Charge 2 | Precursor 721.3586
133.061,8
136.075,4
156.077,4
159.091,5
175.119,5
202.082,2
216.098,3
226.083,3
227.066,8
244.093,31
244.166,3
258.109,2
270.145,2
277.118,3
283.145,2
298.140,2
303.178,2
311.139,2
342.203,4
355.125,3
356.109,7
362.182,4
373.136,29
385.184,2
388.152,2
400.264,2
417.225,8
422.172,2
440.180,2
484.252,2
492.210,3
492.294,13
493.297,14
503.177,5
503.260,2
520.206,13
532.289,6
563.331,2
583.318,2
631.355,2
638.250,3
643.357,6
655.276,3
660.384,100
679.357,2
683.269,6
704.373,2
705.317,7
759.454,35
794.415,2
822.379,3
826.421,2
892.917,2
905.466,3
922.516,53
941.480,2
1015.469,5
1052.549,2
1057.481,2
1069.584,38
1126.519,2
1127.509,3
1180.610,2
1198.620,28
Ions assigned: 244.166 y2 | 400.264 y3 | 563.331 y4 | 660.384 y5 | 759.454 y6 | 922.516 y7 | 1069.584 y8 | 1198.620 y9 | 244.093 b2 | 373.136 b3 | 520.206 b4 | 683.269 b5 | 643.357 y5-17 | 1052.549 y8-17 | 1180.610 y9-18 | 226.083 b2-18 | 227.066 b2-17 | 355.125 b3-18 | 356.109 b3-17 | 503.177 b4-17 | 216.098 a2 | 492.210 a4 | 655.276 a5 | 258.109 internal QE | 277.118 internal EF | 283.145 internal FY-28 | 311.139 internal FY | 417.225 internal PYR | 422.172 internal EFY-18 | 440.180 internal EFY | 136.075 immonium Y
Matches:
- DQEFYVPYRPK | high, 99%
PTMs: none
Molecular formula: C68H96N16O19
Theoretical neutral mass: 1440.7038 Da
Share of listed intensity explained: 77%
Bonds covered: 8 of 10
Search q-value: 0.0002
Source protein: ATP-dependent RNA helicase DDX54 (Ddx54, Q8K4L0)
Taxon: Mus musculus
Precursor neutral mass: 1440.703 Da
Order not shown by the fragments: D1-Q2, P10-K11

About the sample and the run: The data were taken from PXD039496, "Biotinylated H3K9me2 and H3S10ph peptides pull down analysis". Taxon: Mus musculus. Experimental condition: strain: EGFP-SSC cell line; material: spermatogonial stem cell lysate; treatment: H3K9me2 peptide bait; time: 48 h differentiation co-culture; extract: biotin-streptavidin peptide pull-down, on-bead digest. Protein cleavage by trypsin. Tandem mass spectra were obtained on Orbitrap Fusion Lumos. Peaks come from MaxQuant's processed lists, in which most multiply charged fragments are given as 1+.